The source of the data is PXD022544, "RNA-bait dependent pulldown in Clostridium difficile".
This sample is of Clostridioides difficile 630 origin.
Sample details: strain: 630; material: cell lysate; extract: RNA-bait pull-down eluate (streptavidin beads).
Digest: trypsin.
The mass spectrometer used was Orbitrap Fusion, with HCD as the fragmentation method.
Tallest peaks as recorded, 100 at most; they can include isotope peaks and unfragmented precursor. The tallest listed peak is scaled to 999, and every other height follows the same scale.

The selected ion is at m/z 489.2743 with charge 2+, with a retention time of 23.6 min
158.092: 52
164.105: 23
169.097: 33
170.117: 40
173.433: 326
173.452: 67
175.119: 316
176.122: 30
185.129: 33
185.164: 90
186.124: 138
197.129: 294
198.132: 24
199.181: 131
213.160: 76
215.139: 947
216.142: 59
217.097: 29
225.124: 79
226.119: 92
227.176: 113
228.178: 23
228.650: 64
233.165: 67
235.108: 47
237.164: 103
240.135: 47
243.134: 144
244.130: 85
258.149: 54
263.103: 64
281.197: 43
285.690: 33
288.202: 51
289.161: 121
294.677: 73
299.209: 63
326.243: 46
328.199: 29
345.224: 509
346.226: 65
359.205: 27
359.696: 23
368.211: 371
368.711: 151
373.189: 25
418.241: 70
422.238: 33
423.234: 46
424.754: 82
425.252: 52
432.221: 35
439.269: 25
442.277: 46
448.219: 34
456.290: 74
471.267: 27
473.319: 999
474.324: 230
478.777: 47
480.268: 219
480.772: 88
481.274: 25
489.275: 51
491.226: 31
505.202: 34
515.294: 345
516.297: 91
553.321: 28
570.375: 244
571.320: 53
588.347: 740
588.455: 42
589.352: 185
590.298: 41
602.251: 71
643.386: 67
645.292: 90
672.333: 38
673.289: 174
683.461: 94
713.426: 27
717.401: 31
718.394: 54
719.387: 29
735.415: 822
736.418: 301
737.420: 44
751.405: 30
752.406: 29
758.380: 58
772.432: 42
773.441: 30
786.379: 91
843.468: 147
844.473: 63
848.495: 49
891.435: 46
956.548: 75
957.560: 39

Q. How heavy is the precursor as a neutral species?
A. Using (m/z − 1.00728) × 2, the mass is 976.534 Da.

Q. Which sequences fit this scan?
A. ELFDKGIR
Estimated confidence: almost certain, 99%

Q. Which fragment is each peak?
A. y1-NH3 158.092 | y1 175.119 | y1 iso1 176.122 | int KG 186.124 | a2 215.139 | a2 iso1 216.142 | b2-H2O 225.124 | y4-NH3^2+ 228.650 | int FD-CO 235.108 | y4^2+ 237.164 | b2 243.134 | int DK 244.130 | int FD 263.103 | y2 288.202 | y5^2+ 294.677 | int KGI 299.209 | y3-NH3 328.199 | y3 345.224 | y3 iso1 346.226 | y6-H2O^2+ 359.205 | y6-NH3^2+ 359.696 | y6^2+ 368.211 | y6^2+ iso1 368.711 | y7^2+ 424.754 | int FDKG 448.219 | y4-NH3 456.290 | y4 473.319 | y4 iso1 474.324 | p-H2O^2+ 480.268 | p-H2O^2+ iso1 480.772 | p-H2O^2+ iso2 481.274 | p^2+ 489.275 | y5-NH3 571.320 | y5 588.347 | y5 iso1 589.352 | b6-H2O 672.333 | y6-H2O 717.401 | y6-NH3 718.394 | y6 735.415 | y6 iso1 736.418 | y6 iso2 737.420 | y7 848.495

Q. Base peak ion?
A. The ion y4 accounts for m/z 473.319: the last 4 residues (KGIR), charge 1+.

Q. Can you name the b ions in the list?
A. b2.